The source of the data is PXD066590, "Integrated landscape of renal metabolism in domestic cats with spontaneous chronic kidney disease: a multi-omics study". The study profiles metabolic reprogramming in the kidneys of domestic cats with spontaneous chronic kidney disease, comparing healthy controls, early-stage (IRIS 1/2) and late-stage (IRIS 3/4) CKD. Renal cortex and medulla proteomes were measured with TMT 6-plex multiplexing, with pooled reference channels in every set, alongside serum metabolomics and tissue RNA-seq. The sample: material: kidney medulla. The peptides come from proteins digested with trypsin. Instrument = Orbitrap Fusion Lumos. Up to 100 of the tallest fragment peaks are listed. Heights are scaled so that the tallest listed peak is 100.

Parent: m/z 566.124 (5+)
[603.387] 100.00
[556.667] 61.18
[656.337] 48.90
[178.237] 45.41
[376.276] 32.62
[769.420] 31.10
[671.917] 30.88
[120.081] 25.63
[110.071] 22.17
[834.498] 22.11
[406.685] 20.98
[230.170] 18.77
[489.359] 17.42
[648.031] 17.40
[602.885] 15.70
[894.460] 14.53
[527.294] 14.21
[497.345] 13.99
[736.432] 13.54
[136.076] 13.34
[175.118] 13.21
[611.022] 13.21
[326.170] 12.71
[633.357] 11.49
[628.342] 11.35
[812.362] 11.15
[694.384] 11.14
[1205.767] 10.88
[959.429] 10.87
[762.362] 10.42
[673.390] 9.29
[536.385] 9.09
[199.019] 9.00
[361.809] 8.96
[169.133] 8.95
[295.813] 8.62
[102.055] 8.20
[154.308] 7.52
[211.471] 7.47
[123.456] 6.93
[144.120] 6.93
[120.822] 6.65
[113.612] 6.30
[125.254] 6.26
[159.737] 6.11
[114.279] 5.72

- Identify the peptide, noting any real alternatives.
  #1 RELQELVQYPVEHPDK[+229.1629]FLK[+229.1629] (secure)

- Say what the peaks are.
  E immonium 102.055
H immonium 110.071
F immonium 120.081
Y immonium 136.076
cleaved tag 230.170
int. PVE 326.170
y1+ 376.276
y2+ 489.359
y4++ 497.345
b4+ 527.294
y10+++ 556.667
y6++ 603.387
y11+++ 611.022
a5+ 628.342
b5+ 656.337
y7++ 671.917
y8++ 736.432
b6+ 769.420
y10++ 834.498
y6+ 1205.767

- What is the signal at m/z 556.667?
  m/z 556.667 is identified as y10+++, representing the last 10 residues (PVEHPDKFLK), charge 3+.

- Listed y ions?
  y1, y2, y4, y6, y7, y8, y10 and y11.